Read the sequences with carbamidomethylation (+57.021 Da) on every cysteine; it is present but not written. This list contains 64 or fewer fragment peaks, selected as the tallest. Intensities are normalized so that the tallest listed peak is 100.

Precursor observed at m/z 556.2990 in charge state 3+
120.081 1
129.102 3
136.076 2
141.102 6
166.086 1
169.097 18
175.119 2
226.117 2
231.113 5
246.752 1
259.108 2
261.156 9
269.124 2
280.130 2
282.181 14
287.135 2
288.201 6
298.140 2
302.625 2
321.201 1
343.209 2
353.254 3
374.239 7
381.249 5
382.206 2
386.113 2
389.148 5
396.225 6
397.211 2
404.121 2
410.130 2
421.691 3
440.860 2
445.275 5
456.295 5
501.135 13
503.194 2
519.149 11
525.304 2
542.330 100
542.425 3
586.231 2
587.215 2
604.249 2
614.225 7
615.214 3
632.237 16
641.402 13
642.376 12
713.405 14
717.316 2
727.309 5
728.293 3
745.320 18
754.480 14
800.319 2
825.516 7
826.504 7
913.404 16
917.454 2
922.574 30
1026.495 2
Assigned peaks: 261.156 y2 +NK | 374.239 y3 +L | 445.275 y4 +A | 542.330 y5 +P | 641.402 y6 +V | 321.201 y6(2+) | 754.480 y7 +L | 825.516 y8 +A | 922.574 y9 +P | 404.121 b3 +ENC | 519.149 b4 +D | 632.237 b5 +I | 745.320 b6 +L | 913.404 b8 +PA | 1026.495 b9 +L | 129.102 y1-H2O | 525.304 y5-NH3 | 386.113 b3-H2O | 501.135 b4-H2O | 614.225 b5-H2O | 615.214 b5-NH3 | 727.309 b6-H2O | 728.293 b6-NH3 | 141.102 internal-PA-CO | 169.097 internal-PA | 282.181 internal-LPA | 381.249 internal-PALV | 389.148 internal-CDI | 396.225 internal-PALN | 503.194 internal-NCDI
Candidate sequences:
* ENCDILPALVPALNK [99%]
PTMs: only the fixed ones
Formula: C73H123N19O23S
Precursor mass error: -0.5 ppm
Intensity explained: 77%
Precursor neutral mass: 1665.875 Da
Residues the ladder does not order: E1-C3, N14-K15

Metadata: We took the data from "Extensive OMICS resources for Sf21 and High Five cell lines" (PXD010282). Species listed for the study: Spodoptera frugiperda and Trichoplusia ni. Sample details: strain: High Five; material: cells; extract: tryptic peptides, high pH reversed-phase prefractionated; method: MaxQuant Andromeda peak list, HCD FTMS. The protein sample was treated with trypsin for digestion. The software merged each recognised isotope cluster into one peak at charge 1.